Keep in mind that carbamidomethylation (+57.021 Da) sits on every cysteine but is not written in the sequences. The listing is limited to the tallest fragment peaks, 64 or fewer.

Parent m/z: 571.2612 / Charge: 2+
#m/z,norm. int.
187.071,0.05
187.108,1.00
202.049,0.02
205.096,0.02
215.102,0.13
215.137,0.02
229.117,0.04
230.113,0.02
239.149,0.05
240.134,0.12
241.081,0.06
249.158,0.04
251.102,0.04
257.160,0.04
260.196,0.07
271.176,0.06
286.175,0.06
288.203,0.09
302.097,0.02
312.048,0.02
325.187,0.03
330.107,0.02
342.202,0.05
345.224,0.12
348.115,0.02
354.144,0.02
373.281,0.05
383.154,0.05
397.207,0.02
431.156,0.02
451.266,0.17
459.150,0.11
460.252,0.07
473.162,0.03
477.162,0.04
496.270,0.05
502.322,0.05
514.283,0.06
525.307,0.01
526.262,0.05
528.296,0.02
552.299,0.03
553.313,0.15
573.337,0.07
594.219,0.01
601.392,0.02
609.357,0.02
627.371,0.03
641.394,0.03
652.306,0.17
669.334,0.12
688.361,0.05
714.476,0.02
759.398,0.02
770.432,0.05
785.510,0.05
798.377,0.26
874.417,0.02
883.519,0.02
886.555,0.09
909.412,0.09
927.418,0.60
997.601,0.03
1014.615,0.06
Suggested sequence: DVEEW[+31.9898]YIR
Conf.: 90%
Elemental formula: C51H72N12O18; Calculated monoisotopic mass: 1140.5088 Da; Error: -0.8 ppm; Measured neutral mass: 1140.508 Da
Assignments: 187.108 = a2, 215.102 = b2, 229.117 = int. VE, 271.176 = y2-17, 288.203 = y2, 330.107 = int. EW[+31.9898]-18, 348.115 = int. EW[+31.9898], 451.266 = y3, 459.150 = int. EEW[+31.9898]-18, 477.162 = int. EEW[+31.9898], 652.306 = y4-17, 669.334 = y4, 798.377 = y5, 909.412 = y6-18, 927.418 = y6

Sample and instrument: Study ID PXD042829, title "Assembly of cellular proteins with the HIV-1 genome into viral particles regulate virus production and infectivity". Sample: Homo sapiens. Experimental condition: strain: SupT1; material: virion RNA interactome capture eluate (oligo(dT) capture of purified viral particles). Digest: trypsin. For these measurements the instrument was Q Exactive. Where isotope peaks gave a fragment's charge, it was converted to its singly charged m/z.